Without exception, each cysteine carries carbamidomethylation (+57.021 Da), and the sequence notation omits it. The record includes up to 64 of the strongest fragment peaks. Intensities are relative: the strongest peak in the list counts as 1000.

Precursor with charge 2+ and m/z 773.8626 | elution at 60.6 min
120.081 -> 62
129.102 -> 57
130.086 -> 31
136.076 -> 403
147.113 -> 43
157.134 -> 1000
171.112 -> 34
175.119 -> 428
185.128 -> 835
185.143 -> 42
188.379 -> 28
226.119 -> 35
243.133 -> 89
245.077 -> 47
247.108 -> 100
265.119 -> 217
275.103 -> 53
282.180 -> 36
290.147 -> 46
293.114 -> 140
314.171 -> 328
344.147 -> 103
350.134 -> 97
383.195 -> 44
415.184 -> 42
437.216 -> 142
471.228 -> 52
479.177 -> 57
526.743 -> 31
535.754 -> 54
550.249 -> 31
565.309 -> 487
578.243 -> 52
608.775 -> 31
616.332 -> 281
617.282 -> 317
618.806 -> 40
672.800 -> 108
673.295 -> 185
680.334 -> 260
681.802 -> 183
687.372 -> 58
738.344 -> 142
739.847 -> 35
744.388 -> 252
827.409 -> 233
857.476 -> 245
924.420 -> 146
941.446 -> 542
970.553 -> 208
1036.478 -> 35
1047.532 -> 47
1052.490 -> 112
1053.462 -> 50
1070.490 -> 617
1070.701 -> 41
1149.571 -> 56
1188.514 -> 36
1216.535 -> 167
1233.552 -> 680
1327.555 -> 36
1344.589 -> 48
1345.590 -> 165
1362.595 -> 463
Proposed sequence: ALEYENFDKFDR
Match confidence: confident
Also possible: none
Error: +0.4 ppm
Explained intensity: 77%
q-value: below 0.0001
Source protein: phosphoglycerate mutase (2,3-diphosphoglycerate-independent) (LOC101248497, A0A3Q7H9K1)
Taxon: Solanum lycopersicum
Measured neutral mass: 1545.711 Da
Assignments:
120.081 -> 62 immonium F
129.102 -> 57 ?
130.086 -> 31 ?
136.076 -> 403 immonium Y
147.113 -> 43 ?
157.134 -> 1000 a2
171.112 -> 34 ?
175.119 -> 428 y1
185.128 -> 835 b2
185.143 -> 42 ?
188.379 -> 28 ?
226.119 -> 35 ?
243.133 -> 89 int LE
245.077 -> 47 ?
247.108 -> 100 ?
265.119 -> 217 int EY-CO
275.103 -> 53 int EY-H2O
282.180 -> 36 ?
290.147 -> 46 y2
293.114 -> 140 int EY
314.171 -> 328 b3
344.147 -> 103 ?
350.134 -> 97 ?
383.195 -> 44 ?
415.184 -> 42 ?
437.216 -> 142 y3
471.228 -> 52 y7 2+
479.177 -> 57 ?
526.743 -> 31 y8-H2O 2+
535.754 -> 54 y8 2+
550.249 -> 31 ?
565.309 -> 487 y4
578.243 -> 52 ?
608.775 -> 31 ?
616.332 -> 281 ?
617.282 -> 317 y9 2+
618.806 -> 40 ?
672.800 -> 108 y10-H2O 2+
673.295 -> 185 y10-NH3 2+
680.334 -> 260 y5
681.802 -> 183 y10 2+
687.372 -> 58 ?
738.344 -> 142 y11 2+
739.847 -> 35 ?
744.388 -> 252 ?
827.409 -> 233 y6
857.476 -> 245 ?
924.420 -> 146 y7-NH3
941.446 -> 542 y7
970.553 -> 208 ?
1036.478 -> 35 ?
1047.532 -> 47 ?
1052.490 -> 112 ?
1053.462 -> 50 y8-NH3
1070.490 -> 617 y8
1070.701 -> 41 ?
1149.571 -> 56 ?
1188.514 -> 36 ?
1216.535 -> 167 y9-NH3
1233.552 -> 680 y9
1327.555 -> 36 ?
1344.589 -> 48 y10-H2O
1345.590 -> 165 ?
1362.595 -> 463 y10
Looks chimeric with: YADEVIIGAPGEVSK, charge 2, m/z 774.40; its peaks: y1 147.113, b3 350.134, b4 479.177, b5 578.243, y6 616.332, y7 687.372, y8 744.388, y9 857.476, y10 970.553

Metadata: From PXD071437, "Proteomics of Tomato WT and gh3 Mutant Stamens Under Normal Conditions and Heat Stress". Source species: Solanum lycopersicum. Conditions of this sample: strain: Micro-Tom; material: stamens from 10 mm floral buds. Proteins were subjected to digestion with trypsin. These spectra were measured on Q Exactive.